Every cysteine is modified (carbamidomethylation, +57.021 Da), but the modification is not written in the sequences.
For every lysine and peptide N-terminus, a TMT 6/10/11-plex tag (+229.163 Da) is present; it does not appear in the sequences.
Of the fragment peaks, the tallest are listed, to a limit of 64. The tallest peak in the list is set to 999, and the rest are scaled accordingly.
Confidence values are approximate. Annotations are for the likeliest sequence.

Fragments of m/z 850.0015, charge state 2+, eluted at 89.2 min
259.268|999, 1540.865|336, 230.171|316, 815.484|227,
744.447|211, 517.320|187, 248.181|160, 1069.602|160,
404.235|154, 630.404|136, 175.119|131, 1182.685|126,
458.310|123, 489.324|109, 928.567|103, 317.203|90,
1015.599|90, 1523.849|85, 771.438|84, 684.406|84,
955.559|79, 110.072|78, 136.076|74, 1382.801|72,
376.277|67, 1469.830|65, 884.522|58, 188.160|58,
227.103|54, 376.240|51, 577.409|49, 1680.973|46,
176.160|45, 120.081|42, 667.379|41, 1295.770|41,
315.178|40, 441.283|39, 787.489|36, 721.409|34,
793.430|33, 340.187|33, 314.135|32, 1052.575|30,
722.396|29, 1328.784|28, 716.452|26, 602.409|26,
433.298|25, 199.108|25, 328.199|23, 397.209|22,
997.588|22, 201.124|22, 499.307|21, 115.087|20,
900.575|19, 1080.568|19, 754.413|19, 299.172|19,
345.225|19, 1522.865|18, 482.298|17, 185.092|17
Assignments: 175.119 (y1) | 345.225 (y3) | 458.310 (y4) | 684.406 (y6) | 771.438 (y7) | 884.522 (y8) | 955.559 (y9) | 1069.602 (y10) | 1182.685 (y11) | 1295.770 (y12) | 1382.801 (y13) | 317.203 (b1) | 404.235 (b2) | 517.320 (b3) | 630.404 (b4) | 744.447 (b5) | 815.484 (b6) | 928.567 (b7) | 1015.599 (b8) | 328.199 (y3-NH3) | 441.283 (y4-NH3) | 667.379 (y6-NH3) | 754.413 (y7-NH3) | 1052.575 (y10-NH3) | 499.307 (b3-H2O) | 997.588 (b8-H2O) | 376.240 (a2) | 489.324 (a3) | 602.409 (a4) | 716.452 (a5) | 787.489 (a6) | 900.575 (a7) | 185.092 (SP internal) | 199.108 (PE-CO internal) | 201.124 (SL internal) | 227.103 (PE internal) | 299.172 (LNA internal) | 314.135 (SPE internal) | 340.187 (PEL internal) | 397.209 (PELG internal) | 230.171 (cleaved tag)
Sequence: SSLLNAISPELGLR - very high
Elemental formula: C72[13C]4H132N19[15N]O23; Monoisotopic mass: 1697.9879 Da; Mass error: +0.3 ppm; Backbone bonds with an ion: 11 of 13; Measured neutral mass: 1697.988 Da

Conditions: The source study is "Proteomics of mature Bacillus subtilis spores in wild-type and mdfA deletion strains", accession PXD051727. Sample source (organism): Bacillus subtilis PY79. enzyme=trypsin. Measurements were performed with Orbitrap Fusion as the instrument.